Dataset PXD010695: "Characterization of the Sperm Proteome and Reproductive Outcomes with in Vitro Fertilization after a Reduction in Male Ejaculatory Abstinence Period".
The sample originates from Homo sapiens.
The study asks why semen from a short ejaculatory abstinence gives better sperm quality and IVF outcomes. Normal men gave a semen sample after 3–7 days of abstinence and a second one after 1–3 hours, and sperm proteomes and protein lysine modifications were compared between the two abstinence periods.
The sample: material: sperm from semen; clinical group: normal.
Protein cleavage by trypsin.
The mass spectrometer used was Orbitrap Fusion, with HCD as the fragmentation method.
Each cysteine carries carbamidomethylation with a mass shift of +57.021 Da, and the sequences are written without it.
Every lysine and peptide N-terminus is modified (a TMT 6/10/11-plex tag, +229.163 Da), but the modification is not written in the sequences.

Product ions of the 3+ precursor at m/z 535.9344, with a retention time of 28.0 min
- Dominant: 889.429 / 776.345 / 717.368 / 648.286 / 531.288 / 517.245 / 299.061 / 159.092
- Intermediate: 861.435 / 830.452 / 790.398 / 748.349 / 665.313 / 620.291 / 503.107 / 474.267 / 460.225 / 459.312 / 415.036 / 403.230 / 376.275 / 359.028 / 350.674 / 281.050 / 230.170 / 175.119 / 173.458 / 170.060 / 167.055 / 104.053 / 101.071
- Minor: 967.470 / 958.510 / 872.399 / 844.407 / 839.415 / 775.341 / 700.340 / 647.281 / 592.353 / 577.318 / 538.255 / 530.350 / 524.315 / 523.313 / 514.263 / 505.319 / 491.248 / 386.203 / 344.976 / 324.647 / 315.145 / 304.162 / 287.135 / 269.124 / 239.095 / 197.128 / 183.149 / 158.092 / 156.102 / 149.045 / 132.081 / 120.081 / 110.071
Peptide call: DDGMQIWGAVER (99%)
Modified residues: only the fixed ones | Formula: C66[13C]4H109N18[15N]O22S | Calculated monoisotopic mass: 1604.7820 Da | Precursor error: -0.4 ppm | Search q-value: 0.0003 | Taxon: Homo sapiens | Neutral mass: 1604.781 Da
Peak assignments: 101.071 imm(Q), 104.053 imm(M), 158.092 y1-17, 159.092 imm(W), 175.119 y1, 230.170 whole tag, 287.135 y2-17, 304.162 y2, 315.145 internal WGA, 350.674 y6-17(2+), 386.203 y3-17, 403.230 y3, 460.225 b2, 474.267 y4, 514.263 y5-17, 517.245 b3, 531.288 y5, 620.291 a4, 648.286 b4, 700.340 y6-17, 717.368 y6, 748.349 a5, 776.345 b5, 830.452 y7, 861.435 a6, 872.399 b6-17, 889.429 b6, 958.510 y8